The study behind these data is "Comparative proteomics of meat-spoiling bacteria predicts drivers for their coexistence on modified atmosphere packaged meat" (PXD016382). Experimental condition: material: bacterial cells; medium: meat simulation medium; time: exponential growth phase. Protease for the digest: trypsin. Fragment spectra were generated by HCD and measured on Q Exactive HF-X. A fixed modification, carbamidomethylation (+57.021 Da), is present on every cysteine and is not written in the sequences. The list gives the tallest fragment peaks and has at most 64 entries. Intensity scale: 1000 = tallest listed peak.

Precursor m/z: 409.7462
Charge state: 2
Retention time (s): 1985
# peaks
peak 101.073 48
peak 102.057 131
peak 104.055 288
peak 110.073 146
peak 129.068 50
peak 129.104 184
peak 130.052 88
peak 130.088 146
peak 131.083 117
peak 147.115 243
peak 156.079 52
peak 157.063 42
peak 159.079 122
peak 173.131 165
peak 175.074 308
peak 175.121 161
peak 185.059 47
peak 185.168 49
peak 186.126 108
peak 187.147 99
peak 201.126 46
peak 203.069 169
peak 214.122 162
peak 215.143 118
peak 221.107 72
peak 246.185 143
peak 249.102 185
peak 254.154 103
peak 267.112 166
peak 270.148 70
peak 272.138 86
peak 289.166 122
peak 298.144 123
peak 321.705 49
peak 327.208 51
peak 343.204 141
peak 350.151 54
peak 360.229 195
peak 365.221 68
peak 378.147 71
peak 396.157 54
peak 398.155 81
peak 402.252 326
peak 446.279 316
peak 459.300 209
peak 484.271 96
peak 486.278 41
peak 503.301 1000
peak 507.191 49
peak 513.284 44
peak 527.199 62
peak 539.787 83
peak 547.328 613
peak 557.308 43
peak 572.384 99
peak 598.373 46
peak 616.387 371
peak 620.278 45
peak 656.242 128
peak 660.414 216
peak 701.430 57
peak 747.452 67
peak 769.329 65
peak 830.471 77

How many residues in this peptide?
A total of 8 residues.

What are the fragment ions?
131.083 a2; 159.079 b2; 175.121 y1; 254.154 b3-H2O; 321.705 y6-H2O(2+); 365.221 y7-H2O(2+); 446.279 y4; 547.328 y5; 660.414 y6; 747.452 y7

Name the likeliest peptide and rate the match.
ASLTGTIR [98%]
Probably co-isolated: MEHEELVNVK (3+), giving 147.115 y1; 246.185 y2; 360.229 y3; 398.155 b3; 459.300 y4; 527.199 b4; 572.384 y5; 656.242 b5; 701.430 y6; 769.329 b6; 830.471 y7